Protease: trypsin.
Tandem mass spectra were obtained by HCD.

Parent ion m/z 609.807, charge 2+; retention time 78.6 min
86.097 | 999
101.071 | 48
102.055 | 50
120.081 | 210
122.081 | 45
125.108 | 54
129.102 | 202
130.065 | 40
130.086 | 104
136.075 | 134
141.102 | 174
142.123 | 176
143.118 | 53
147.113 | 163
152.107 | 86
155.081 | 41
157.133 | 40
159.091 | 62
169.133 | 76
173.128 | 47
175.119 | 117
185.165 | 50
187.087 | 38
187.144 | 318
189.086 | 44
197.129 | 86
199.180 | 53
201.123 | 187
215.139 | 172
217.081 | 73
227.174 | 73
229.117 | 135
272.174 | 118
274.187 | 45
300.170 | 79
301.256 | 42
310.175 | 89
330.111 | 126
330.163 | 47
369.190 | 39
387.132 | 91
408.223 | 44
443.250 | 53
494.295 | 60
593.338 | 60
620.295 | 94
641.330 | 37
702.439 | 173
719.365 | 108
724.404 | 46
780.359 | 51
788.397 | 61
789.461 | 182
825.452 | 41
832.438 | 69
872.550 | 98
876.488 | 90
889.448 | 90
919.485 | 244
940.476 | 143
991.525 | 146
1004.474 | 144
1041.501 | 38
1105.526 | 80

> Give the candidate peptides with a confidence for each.
1) LTDTFM(ox)ALYK	confident, 99%

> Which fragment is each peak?
147.113,y1
310.175,y2
494.295,y4
641.330,y5
788.397,y6
889.448,y7
1004.474,y8
1105.526,y9
215.139,b2
330.163,b3
129.102,y1-H2O
130.086,y1-NH3
724.404,y6-CH4SO
825.452,y7-CH4SO
940.476,y8-CH4SO
197.129,b2-H2O
187.144,a2
189.086,TD-CO internal
217.081,TD internal
86.097,immonium L/I
120.081,immonium F
136.075,immonium Y

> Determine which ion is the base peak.
The ion at m/z 86.097 is immonium L/I, corresponding to the immonium ion of leucine or isoleucine.